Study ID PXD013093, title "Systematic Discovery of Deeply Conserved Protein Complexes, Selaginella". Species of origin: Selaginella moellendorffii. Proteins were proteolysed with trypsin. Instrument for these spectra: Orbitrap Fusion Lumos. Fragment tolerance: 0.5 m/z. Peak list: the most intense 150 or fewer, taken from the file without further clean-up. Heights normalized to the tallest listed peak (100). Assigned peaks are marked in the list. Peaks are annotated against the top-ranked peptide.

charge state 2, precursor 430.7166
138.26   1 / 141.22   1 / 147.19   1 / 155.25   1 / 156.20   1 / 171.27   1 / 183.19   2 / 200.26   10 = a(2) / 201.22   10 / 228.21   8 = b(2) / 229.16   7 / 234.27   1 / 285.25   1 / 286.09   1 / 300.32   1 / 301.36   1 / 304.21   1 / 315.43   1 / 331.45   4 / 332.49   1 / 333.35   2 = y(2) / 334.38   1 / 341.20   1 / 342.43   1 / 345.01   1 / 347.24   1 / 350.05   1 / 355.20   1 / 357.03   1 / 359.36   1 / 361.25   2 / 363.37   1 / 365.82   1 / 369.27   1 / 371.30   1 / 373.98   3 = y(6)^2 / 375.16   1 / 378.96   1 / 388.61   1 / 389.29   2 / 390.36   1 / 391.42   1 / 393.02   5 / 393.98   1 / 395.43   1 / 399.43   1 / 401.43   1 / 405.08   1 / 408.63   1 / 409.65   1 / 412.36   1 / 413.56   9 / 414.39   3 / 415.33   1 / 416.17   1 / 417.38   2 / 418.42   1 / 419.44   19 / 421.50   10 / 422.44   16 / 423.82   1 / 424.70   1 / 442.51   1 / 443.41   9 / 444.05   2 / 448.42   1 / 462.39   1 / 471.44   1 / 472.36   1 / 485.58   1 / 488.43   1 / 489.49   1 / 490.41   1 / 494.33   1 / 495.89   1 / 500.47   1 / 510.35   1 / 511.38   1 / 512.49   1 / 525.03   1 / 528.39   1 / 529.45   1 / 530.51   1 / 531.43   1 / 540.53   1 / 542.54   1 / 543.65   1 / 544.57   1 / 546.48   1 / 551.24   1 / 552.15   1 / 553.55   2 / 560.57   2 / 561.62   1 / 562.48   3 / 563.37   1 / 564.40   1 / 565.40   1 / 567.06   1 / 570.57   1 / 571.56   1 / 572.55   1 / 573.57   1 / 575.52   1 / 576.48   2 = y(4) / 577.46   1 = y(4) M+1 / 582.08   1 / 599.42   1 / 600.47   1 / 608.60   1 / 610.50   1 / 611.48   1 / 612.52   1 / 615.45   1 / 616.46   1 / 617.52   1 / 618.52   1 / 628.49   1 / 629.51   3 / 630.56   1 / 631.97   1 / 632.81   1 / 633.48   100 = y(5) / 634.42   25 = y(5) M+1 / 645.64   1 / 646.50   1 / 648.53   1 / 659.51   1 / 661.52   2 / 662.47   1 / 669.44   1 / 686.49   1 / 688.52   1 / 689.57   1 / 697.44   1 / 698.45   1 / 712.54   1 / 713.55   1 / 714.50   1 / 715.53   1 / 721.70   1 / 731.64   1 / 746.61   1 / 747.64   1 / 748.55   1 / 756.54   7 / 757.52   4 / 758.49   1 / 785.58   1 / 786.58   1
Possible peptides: {"NLGNEWK": "99%"}
Theoretical neutral mass: 859.4188 Da
Intensity explained: 44%
Bond coverage: 4 of 6
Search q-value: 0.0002
Protein match: 40S ribosomal protein S23 (SELMODRAFT_145246, D8R982)
Residues: 31-37
Organism: Selaginella moellendorffii